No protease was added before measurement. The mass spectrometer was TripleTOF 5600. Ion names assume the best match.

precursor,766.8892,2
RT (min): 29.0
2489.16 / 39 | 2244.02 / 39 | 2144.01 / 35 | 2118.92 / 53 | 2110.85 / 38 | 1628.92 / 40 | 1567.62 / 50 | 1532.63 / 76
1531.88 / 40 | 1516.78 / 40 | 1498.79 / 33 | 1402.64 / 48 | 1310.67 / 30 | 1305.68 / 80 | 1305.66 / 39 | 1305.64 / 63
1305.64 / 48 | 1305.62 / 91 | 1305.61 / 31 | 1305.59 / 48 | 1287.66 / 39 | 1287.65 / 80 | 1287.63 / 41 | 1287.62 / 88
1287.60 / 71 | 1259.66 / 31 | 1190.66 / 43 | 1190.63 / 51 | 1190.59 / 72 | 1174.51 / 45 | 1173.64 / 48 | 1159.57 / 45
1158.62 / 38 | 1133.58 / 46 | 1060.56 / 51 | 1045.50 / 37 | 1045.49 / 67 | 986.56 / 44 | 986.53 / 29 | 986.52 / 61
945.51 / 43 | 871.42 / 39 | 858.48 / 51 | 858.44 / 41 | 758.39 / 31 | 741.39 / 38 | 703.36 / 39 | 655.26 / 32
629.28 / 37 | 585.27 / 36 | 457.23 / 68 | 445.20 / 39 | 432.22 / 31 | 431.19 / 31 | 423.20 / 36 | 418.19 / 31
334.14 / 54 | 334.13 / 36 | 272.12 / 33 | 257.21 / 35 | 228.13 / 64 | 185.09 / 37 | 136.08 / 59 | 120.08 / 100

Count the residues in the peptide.
Number of residues: 14.

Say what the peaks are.
F immonium = 120.08 | b3 = 228.13 | int(GVD) = 272.12 | b9-NH3(2+) = 457.23 | y6-H2O = 741.39 | precursor-NH3(2+) = 758.39 | y7 = 858.48 | y8 = 986.53 | b10 = 1045.50 | y9 = 1133.58 | y10 = 1190.63 | b12 = 1287.63 | y11 = 1305.64

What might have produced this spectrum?
AGVDGFQVRDIENL
Confidence: 0.99
Could also be: none

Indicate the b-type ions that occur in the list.
b3, b10 and b12.

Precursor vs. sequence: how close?
Calc. m/z 766.8888, error +0.5 ppm.

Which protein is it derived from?
Amino acid transporter heavy chain SLC3A2 (SLC3A2, P08195), residues 340 to 353.

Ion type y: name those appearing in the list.
y7, y8, y9, y10 and y11.